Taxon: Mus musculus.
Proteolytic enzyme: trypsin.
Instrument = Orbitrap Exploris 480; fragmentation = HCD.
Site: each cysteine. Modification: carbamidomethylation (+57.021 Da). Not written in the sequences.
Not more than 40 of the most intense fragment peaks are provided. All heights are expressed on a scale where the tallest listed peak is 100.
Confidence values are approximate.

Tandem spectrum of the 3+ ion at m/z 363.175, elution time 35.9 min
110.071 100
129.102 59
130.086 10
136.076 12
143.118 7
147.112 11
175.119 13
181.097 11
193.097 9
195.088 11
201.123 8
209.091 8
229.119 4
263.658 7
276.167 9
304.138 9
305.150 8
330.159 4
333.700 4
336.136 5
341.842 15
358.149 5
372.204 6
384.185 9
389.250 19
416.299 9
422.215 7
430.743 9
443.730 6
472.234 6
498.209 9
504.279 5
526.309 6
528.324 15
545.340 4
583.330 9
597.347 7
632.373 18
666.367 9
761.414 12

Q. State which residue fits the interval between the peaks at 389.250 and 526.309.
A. For a gap of 137.059, the match is histidine (H), with residue mass 137.059.

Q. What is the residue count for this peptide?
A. Residue count: 9.

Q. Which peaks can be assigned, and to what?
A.
ion	m/z
immonium H	110.071
immonium Y	136.076
y1	175.119
b2	195.088
y4++	263.658
y2	276.167
a3	330.159
p-CH4SO+++	341.842
b3	358.149
y3	389.250
b5-CH4SO	498.209
y4	526.309
y5	583.330
y6-CH4SO	666.367

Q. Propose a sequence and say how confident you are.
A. HGYM(ox)GHLTR
Estimated confidence: 0.99
Runners-up: none in contention
Probable second peptide in the scan: TKVESEIRK (3+, m/z 363.88): y1 147.112, y3 416.299, y4 545.340, y5 632.373, y6 761.414